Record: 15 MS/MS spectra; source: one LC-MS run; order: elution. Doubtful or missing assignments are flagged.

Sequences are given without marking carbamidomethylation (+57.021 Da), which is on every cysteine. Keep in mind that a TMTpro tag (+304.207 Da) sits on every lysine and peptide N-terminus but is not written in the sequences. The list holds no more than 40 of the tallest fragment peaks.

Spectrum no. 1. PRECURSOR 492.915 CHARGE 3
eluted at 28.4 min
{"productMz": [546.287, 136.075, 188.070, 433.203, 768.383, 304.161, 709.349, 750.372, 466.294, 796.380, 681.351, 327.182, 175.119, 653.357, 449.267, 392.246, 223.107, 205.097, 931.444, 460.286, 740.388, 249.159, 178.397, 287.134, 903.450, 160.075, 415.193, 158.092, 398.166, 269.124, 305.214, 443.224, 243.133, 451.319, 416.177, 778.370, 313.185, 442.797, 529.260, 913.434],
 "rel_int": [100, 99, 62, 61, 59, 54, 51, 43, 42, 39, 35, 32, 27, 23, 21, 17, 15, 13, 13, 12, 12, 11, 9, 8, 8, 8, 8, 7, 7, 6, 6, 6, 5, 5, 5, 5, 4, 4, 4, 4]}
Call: SGS(-18.01)YSYLEER
Conf.: 0.85
Next best: another sequence or form [0.15]
Mods: dehydration on S3 | Matched intensity: 75%
Fragment ions: immonium Y (136.075), y1-NH3 (158.092), y1 (175.119), internal-LE (243.133), y2-NH3 (287.134), y2 (304.161), tag ion (305.214), b1 (392.246), y3-H2O (415.193), y3-NH3 (416.177), y3 (433.203), b2 (449.267), y4-NH3 (529.260), y4 (546.287), a4 (653.357), b4 (681.351), y5 (709.349), a5 (740.388), b5-H2O (750.372), b5 (768.383), y6-H2O (778.370), y6 (796.380), a6 (903.450), b6-H2O (913.434), b6 (931.444)

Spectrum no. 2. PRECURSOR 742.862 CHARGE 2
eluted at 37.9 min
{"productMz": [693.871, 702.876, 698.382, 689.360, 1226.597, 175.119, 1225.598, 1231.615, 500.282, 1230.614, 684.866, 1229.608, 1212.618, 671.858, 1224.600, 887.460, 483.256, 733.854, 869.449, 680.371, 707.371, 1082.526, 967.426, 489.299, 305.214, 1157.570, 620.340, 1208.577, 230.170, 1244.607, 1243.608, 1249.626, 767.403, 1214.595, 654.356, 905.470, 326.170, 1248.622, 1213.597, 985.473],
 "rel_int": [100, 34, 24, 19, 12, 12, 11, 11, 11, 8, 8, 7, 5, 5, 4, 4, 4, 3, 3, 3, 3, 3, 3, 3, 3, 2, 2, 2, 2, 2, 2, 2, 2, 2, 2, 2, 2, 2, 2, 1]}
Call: PSMS(+79.97)PTPLDR
Conf.: 0.98
Mods: phosphorylation on S4 | Matched intensity: 61%
Fragment ions: y1 (175.119), tag ion (305.214), internal-PLD (326.170), y4-NH3 (483.256), b2 (489.299), y4 (500.282), b3 (620.340), y6-H2O (680.371), b4-H3PO4 (689.360), precursor-H3PO4++ (693.871), y6 (698.382), precursor-H2O++ (733.854), y7-H3PO4 (767.403), b6-H3PO4 (887.460), b6-H2O (967.426), y9-H3PO4 (985.473), b9-H3PO4 (1212.618)

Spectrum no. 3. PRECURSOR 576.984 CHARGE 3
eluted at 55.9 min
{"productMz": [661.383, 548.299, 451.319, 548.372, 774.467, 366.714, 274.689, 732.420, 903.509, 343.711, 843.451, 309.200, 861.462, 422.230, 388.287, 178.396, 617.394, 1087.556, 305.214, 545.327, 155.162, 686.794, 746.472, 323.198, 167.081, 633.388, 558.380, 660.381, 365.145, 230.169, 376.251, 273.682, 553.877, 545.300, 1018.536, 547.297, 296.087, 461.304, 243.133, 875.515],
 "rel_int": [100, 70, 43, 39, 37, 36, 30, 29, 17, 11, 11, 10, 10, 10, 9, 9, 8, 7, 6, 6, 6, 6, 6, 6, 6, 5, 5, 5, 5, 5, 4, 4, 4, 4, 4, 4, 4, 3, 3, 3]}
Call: AGDILSGDQ(+0.98)DK at M+1
Conf.: 0.70
Next best: AGDILSGDQDK at M+2 [0.15]; another sequence or form [0.15]
Deamidation and a 13C precursor both add about 1 Da.
Fragment ions (first sequence): tag ion (305.214), b1 (376.251), y1 (451.319), b3 (548.299), a4 (633.388), b4 (661.383), a5 (746.472), b5 (774.467)

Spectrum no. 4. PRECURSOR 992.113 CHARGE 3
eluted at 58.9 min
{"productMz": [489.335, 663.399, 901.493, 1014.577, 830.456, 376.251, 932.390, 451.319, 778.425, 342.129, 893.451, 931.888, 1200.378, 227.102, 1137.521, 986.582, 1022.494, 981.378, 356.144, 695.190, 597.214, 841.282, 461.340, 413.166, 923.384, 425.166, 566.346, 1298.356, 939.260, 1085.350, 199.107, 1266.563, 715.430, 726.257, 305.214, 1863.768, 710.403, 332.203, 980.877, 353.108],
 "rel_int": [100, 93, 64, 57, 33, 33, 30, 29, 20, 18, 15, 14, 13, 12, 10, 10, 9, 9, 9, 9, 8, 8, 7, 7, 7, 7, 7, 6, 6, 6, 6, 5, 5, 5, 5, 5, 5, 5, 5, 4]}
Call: AIPEDAIPEES(+79.97)GDEDEDDPDK
Conf.: 0.99
Mods: phosphorylation on S11 | Matched intensity: 88%
Fragment ions: internal-PE-CO (199.107), internal-PE (227.102), tag ion (305.214), y3++ (332.203), internal-PED (342.129), internal-PEE (356.144), b1 (376.251), internal-PEDA (413.166), y1 (451.319), a2 (461.340), b2 (489.335), y2 (566.346), y3 (663.399), internal-PEES(+79.97)GD (695.190), b4 (715.430), y4 (778.425), b5 (830.456), y5 (893.451), b6 (901.493), y14-H3PO4++ (931.888), y14-H3PO4++ isotope (932.390), y14++ (980.877), y14++ isotope (981.378), a7 (986.582), b7 (1014.577), y6 (1022.494), y7 (1137.521), y8 (1266.563)

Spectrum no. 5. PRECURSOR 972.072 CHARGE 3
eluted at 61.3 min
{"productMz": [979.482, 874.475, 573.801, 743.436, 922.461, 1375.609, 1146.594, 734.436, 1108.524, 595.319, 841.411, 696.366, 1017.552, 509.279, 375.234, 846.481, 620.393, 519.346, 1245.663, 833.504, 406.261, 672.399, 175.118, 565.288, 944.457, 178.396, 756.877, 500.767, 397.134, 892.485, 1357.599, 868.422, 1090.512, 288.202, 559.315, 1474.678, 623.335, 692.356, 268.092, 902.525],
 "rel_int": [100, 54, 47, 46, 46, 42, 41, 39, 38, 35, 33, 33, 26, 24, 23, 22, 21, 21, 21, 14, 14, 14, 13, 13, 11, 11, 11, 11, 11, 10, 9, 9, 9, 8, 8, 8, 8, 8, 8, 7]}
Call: TITNVS(+79.97)DEVS(+79.97)S(+79.97)EEGPETGYSLR
Conf.: 0.98
Mods: phosphorylation on S6, phosphorylation on S10 and phosphorylation on S11 | Matched intensity: 55%
Fragment ions: y1 (175.118), y2 (288.202), y3 (375.234), b1 (406.261), b2 (519.346), y5 (595.319), b3 (620.393), y6 (696.366), b4 (734.436), b5 (833.504), b6-H3PO4 (902.525), y8 (922.461), y9 (979.482), b7-H3PO4 (1017.552), y10-H2O (1090.512), y10 (1108.524), b8-H3PO4 (1146.594), b9-H3PO4 (1245.663)

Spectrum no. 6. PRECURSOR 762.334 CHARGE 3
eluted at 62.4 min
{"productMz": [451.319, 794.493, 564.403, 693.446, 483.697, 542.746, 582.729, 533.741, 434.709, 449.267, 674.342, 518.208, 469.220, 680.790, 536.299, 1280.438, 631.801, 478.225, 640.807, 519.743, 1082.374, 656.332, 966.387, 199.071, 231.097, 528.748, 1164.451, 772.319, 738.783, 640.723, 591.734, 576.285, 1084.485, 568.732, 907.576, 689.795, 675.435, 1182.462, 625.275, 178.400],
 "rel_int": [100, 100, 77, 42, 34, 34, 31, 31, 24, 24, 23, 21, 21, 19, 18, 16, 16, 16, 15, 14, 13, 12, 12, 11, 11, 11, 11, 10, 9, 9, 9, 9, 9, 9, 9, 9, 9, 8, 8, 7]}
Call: SGSS(+79.97)S(+79.97)PDS(+79.97)EITELK
Conf.: 0.95
Mods: phosphorylation on S4, phosphorylation on S5 and phosphorylation on S8 | Matched intensity: 49%
Fragment ions: internal-TE (231.097), b2 (449.267), y1 (451.319), b3 (536.299), y2 (564.403), y3-H2O (675.435), y3 (693.446), b5-H3PO4 (772.319), y4 (794.493), y5 (907.576), b7 (1082.374), b9-H3PO4 (1280.438)

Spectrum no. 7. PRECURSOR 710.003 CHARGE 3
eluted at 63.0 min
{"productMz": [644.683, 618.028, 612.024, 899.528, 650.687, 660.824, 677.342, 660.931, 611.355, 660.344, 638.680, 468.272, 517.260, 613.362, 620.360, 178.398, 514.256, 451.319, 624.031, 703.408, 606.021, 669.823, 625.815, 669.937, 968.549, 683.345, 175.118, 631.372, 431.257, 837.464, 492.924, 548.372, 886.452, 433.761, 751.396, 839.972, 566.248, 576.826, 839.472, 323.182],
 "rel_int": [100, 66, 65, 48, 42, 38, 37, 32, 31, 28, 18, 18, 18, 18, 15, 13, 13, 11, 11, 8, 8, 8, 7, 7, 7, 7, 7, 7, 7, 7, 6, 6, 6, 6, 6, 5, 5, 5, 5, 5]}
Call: GS(+79.97)LS(+79.97)PRS(+79.97)PVSSLQIR
Conf.: 0.85
Next best: another sequence or form [0.15]
Mods: phosphorylation on S2, phosphorylation on S4 and phosphorylation on S7 | Matched intensity: 24%
Fragment ions: y1 (175.118), b2-H3PO4 (431.257), b7-H3PO4++ (566.248), y11-H3PO4++ (611.355), y11++ (660.344), precursor-H3PO4+++ (677.342), y6 (703.408), y13-H3PO4++ (751.396), y8 (899.528), y9-H3PO4 (968.549)

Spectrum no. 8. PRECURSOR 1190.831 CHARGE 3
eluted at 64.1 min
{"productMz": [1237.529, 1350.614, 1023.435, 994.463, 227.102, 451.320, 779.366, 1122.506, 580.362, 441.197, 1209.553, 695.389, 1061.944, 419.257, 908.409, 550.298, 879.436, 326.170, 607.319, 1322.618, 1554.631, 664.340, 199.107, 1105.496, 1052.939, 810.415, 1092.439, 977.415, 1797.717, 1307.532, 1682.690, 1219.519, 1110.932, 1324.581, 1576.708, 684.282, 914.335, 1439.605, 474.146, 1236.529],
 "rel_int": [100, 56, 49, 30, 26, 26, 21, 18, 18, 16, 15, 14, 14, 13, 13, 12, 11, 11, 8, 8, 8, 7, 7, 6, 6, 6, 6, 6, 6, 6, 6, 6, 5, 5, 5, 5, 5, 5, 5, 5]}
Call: NMGGDEDVDLPEVDGADDDSQDS(+79.97)DDEK
Conf.: 0.99
Mods: phosphorylation on S23 | Matched intensity: 95%
Fragment ions: internal-PE-CO (199.107), internal-PE (227.102), internal-DLP (326.170), b1 (419.257), internal-PEVD (441.197), y1 (451.320), b2 (550.298), y2 (580.362), b3 (607.319), b4 (664.340), y3 (695.389), b5 (779.366), y4 (810.415), y5-H3PO4 (879.436), b6 (908.409), y5 (977.415), y6-H3PO4 (994.463), b7 (1023.435), y17-H3PO4++ (1061.944), y6 (1092.439), y17++ (1110.932), b8 (1122.506), y8-H3PO4 (1209.553), b9-H2O (1219.519), b9 (1237.529), y8 (1307.532), a10 (1322.618), y9-H3PO4 (1324.581), b10 (1350.614), y10-H3PO4 (1439.605), y11-H3PO4 (1554.631), b12 (1576.708), y13-H3PO4 (1682.690), y14-H3PO4 (1797.717)

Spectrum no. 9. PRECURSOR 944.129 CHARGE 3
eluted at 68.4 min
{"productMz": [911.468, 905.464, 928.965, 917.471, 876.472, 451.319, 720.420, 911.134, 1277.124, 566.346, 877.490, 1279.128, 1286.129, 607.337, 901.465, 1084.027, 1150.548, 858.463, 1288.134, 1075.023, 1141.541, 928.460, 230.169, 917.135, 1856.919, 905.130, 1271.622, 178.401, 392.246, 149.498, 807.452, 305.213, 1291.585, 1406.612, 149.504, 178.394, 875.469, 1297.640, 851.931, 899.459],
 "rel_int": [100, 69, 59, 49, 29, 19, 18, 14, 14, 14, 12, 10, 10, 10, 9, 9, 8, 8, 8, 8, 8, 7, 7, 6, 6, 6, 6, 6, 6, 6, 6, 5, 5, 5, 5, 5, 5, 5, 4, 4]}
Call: SSQLSS(+79.97)PGFCNTFRPVDDK
Conf.: 0.98
Mods: phosphorylation on S6 | Matched intensity: 53%
Fragment ions: tag ion (305.213), b1 (392.246), y1 (451.319), y2 (566.346), b3 (607.337), b4 (720.420), b5 (807.452), y11++ (851.931), b6-H3PO4 (876.472), y5 (877.490), precursor-H3PO4+++ (911.468), b14-H3PO4++ (928.460), y13++ (928.965), b17-H3PO4++ (1084.027), b18-H3PO4++ (1141.541), y13 (1856.919)

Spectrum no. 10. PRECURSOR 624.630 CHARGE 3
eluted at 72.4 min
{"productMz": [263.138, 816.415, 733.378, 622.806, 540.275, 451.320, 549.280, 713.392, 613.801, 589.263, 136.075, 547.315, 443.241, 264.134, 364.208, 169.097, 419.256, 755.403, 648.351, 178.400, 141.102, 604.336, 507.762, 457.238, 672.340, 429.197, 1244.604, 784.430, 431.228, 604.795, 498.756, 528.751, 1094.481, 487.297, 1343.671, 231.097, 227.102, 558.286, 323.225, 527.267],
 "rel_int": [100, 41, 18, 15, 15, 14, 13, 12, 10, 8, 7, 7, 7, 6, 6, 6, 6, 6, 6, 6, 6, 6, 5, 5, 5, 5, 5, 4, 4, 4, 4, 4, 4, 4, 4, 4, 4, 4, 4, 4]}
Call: NQGET(+79.97)PTTEVPAPF
Conf.: 0.99
Mods: phosphorylation on T5 | Matched intensity: 54%
Fragment ions: internal-PA-CO (141.102), internal-PA (169.097), internal-TE (231.097), y2 (263.138), b1 (419.256), internal-PTTE (429.197), y4 (431.228), b2 (547.315), b3 (604.336), b4 (733.378), b5-H3PO4 (816.415), b7-H2O (1094.481), b9-H3PO4 (1244.604), b10-H3PO4 (1343.671)

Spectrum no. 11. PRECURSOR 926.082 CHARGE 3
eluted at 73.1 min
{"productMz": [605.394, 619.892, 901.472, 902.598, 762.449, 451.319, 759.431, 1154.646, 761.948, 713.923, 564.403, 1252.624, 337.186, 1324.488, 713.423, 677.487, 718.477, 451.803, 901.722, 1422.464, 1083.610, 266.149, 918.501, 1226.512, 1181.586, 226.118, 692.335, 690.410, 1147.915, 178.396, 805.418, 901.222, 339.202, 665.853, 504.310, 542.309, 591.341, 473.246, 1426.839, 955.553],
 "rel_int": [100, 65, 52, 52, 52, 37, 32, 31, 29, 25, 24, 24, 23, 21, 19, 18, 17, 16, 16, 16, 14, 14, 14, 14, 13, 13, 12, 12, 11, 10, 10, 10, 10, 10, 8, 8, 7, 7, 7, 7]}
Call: ES(+79.97)ES(+79.97)ESDET(+79.97)PPAAPQLIK
Conf.: 0.25
Next best: ES(+79.97)ES(+79.97)ES(+79.97)DETPPAAPQLIK [0.25]; ES(+79.97)ESES(+79.97)DET(+79.97)PPAAPQLIK [0.15]; ESES(+79.97)ES(+79.97)DET(+79.97)PPAAPQLIK [0.15]; another sequence or form [0.20]
These differ only in where the modification sits.
Fragment ions (first sequence): internal-PPA (266.149), internal-PPAA (337.186), internal-PQL (339.202), y1 (451.319), y5++ (451.803), y2 (564.403), y9++ (619.892), y3 (677.487), y5 (902.598)

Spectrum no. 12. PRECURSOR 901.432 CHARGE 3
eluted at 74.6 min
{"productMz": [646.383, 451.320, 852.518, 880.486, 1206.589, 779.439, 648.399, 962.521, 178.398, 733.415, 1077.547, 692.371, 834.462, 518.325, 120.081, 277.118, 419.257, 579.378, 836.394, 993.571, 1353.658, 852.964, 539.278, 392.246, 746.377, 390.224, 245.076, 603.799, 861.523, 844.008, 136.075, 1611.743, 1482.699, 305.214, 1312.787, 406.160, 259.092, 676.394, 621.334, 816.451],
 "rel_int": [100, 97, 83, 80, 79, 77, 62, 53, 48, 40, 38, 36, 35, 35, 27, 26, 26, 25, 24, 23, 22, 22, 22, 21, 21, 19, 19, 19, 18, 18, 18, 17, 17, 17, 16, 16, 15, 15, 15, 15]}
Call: NVQSTQDEFEELTMS(+79.97)QK
Conf.: 0.99
Mods: phosphorylation on S15 | Matched intensity: 73%
Fragment ions: immonium F (120.081), internal-DE (245.076), internal-EE (259.092), internal-EF (277.118), tag ion (305.214), y4-H3PO4++ (390.224), internal-EFE (406.160), b1 (419.257), y1 (451.320), b2 (518.325), y2 (579.378), b3 (646.383), y3-H3PO4 (648.399), b4 (733.415), y3 (746.377), y4-H3PO4 (779.439), b5-H2O (816.451), b5 (834.462), y5-H3PO4 (880.486), b6 (962.521), y6-H3PO4 (993.571), b7 (1077.547), b8 (1206.589), b9 (1353.658), b10 (1482.699), b11 (1611.743)

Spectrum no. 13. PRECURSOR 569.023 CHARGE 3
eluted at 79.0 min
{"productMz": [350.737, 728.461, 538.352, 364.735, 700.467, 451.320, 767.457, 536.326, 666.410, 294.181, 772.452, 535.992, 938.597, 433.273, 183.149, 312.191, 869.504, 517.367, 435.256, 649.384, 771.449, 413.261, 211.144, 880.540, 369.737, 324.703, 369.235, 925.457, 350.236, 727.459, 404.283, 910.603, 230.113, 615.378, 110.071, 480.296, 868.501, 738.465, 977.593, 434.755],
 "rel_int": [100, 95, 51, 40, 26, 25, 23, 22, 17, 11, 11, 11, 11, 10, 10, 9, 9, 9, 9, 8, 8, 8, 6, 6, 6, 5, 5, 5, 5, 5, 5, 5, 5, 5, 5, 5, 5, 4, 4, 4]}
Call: QLS(-18.01)LPLTQSK
Conf.: 0.85
Next best: another sequence or form [0.15]
Mods: dehydration on S3 | Matched intensity: 55%
Fragment ions: internal-LP-CO (183.149), internal-LP (211.144), internal-TQ (230.113), internal-PLT-H2O (294.181), internal-PLT (312.191), y3-H2O++ (324.703), b1 (433.273), y1 (451.320), y6-H2O++ (480.296), y2 (538.352), b3 (615.378), y3-NH3 (649.384), y3 (666.410), a4 (700.467), b4 (728.461), y4 (767.457), y5 (880.540), a6 (910.603), b6 (938.597), y6 (977.593)

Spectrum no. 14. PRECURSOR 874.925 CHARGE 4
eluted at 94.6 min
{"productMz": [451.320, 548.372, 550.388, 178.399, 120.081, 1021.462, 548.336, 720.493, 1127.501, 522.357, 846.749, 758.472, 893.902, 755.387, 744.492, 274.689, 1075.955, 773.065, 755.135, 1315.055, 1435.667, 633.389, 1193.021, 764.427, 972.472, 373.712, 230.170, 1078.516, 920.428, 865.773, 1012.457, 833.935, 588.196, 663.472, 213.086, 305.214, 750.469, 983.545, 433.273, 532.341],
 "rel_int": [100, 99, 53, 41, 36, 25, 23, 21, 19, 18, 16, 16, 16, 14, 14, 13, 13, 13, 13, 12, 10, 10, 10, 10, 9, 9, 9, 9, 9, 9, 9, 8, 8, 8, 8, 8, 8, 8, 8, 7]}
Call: QVTMAEASEDS(+79.97)PRPSAPDMEDFGLVK at M+1
Conf.: 0.75
Next best: QVTMAEAS(+79.97)EDSPRPSAPDMEDFGLVK at M+1 [0.20]
These differ only in where the modification sits.
Fragment ions (first sequence): immonium F (120.081), internal-PD (213.086), tag ion (305.214), b1 (433.273), y1 (451.320), b2 (532.341), y2 (550.388), internal-PDMED (588.196), b3 (633.389), y3 (663.472), y4 (720.493), b4 (764.427), b13++ (893.902), b16-H3PO4++ (972.472), b16-H2O++ (1012.457), b16++ (1021.462), b18-H3PO4++ (1078.516), b18++ (1127.501), b19++ (1193.021), b21++ (1315.055), b11-H3PO4 (1435.667)

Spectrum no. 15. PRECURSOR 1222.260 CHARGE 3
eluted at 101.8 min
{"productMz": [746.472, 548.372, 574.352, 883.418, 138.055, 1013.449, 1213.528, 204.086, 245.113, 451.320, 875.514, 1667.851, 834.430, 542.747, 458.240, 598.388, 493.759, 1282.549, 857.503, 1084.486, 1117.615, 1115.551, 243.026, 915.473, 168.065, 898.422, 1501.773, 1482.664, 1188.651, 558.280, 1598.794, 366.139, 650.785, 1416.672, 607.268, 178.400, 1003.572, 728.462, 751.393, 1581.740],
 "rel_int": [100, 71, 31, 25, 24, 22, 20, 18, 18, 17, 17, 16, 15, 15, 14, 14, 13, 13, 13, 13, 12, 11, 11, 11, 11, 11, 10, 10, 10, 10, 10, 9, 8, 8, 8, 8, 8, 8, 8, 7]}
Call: SLS(+79.97)PEDAESLSVLSVPS(+79.97)PDTANQEPTPK at M+1
Conf.: 0.80
Next best: S(+79.97)LSPEDAESLSVLSVPS(+79.97)PDTANQEPTPK at M+1 [0.15]
These differ only in where the modification sits.
Fragment ions (first sequence): y1 (451.320), y2 (548.372), b3-H3PO4 (574.352), y4-H2O (728.462), y4 (746.472), y11++ (751.393), y13-H3PO4++ (834.430), y5-H2O (857.503), y5 (875.514), y13++ (883.418), b5 (898.422), b6-H3PO4 (915.473), y6 (1003.572), b6 (1013.449), b7 (1084.486), b8-H3PO4 (1115.551), y7 (1117.615), y8 (1188.651), b8 (1213.528), b9-H2O (1282.549), b11-H2O (1482.664), y11 (1501.773), b12-H2O (1581.740), y13-H3PO4 (1667.851)

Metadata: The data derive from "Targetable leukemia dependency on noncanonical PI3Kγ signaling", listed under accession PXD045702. The biological material was derived from Homo sapiens. Urea lysis, reduction/alkylation, LysC/trypsin digestion, TMTpro-18plex labelling, Fe-NTA phosphopeptide enrichment (mini-phos), StageTip desalting; nanoLC on Accucore C18 column, Orbitrap Fusion Lumos with FAIMSpro, high-resolution MS2. Enzymatic digestion was performed using trypsin. How were the spectra acquired? On Orbitrap Fusion Lumos, using HCD.